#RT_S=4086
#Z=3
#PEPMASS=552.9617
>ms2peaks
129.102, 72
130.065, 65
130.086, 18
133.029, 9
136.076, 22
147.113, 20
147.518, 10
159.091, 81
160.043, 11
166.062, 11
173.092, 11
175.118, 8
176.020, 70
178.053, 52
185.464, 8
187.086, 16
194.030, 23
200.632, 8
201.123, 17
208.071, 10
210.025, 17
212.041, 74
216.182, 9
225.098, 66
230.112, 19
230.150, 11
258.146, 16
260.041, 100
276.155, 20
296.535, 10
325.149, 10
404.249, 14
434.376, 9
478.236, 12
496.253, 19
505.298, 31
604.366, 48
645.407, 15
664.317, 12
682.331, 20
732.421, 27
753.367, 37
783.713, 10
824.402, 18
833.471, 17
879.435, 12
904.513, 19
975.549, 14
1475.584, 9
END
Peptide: SHGTLWAATQVTKEK
Reliability: 0.99
Chemical formula: C73H117N21O23
Theoretical neutral mass: 1655.8631 Da
Error: +0.1 ppm
Share of listed intensity explained: 52%
Cleavages seen: 11 of 14
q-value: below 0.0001
Protein match: Uncharacterized protein (LtaPh_3215351, A0A640KQ23)
Taxon: Leishmania tarentolae
Matched peaks: 147.113 y1 +K | 276.155 y2 +E | 404.249 y3 +K | 505.298 y4 +T | 604.366 y5 +V | 732.421 y6 +Q | 833.471 y7 +T | 904.513 y8 +A | 975.549 y9 +A | 225.098 b2 +SH | 496.253 b5 +GTL | 682.331 b6 +W | 753.367 b7 +A | 824.402 b8 +A | 129.102 y1-H2O | 130.086 y1-NH3 | 258.146 y2-H2O | 478.236 b5-H2O | 664.317 b6-H2O | 173.092 AT internal | 201.123 VT internal | 230.112 TQ internal | 230.150 TK internal | 159.091 W immonium

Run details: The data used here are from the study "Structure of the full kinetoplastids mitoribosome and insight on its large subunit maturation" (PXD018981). Species in the dataset: Leishmania tarentolae and Trypanosoma cruzi cruzi. Digested with trypsin. Acquisition was done on Q Exactive.